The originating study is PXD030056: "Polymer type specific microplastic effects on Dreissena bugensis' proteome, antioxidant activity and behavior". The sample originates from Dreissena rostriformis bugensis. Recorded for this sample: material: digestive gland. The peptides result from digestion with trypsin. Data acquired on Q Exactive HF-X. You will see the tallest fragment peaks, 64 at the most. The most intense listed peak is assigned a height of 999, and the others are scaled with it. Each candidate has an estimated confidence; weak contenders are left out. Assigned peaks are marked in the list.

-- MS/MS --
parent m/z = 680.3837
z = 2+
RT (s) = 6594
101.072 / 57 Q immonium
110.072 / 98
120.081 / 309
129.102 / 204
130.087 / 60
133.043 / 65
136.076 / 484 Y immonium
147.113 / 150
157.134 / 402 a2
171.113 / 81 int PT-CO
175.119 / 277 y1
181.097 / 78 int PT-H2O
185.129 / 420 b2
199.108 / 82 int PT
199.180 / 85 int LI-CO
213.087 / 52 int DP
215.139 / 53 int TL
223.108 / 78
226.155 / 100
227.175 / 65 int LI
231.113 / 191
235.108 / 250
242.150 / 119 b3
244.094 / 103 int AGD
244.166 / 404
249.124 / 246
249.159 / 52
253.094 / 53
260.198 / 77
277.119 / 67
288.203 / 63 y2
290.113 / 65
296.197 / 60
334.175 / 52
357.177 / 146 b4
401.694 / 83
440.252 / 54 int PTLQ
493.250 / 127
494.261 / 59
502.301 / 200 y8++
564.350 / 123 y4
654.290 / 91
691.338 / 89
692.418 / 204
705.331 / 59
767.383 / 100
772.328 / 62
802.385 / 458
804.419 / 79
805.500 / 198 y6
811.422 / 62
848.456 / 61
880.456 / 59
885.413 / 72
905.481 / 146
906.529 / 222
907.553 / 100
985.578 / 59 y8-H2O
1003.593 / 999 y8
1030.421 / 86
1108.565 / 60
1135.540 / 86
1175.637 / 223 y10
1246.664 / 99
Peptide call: LAGDPTLQYLIR (99%)
Formula: C62H102N16O18
Calculated monoisotopic mass: 1358.7558 Da
Precursor error: -2.2 ppm
Share of listed intensity explained: 47%
Cleavages seen: 7 of 11
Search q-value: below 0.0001
Order not shown by the fragments: L1-A2, P5-T6, L7-Q8, Y9-L10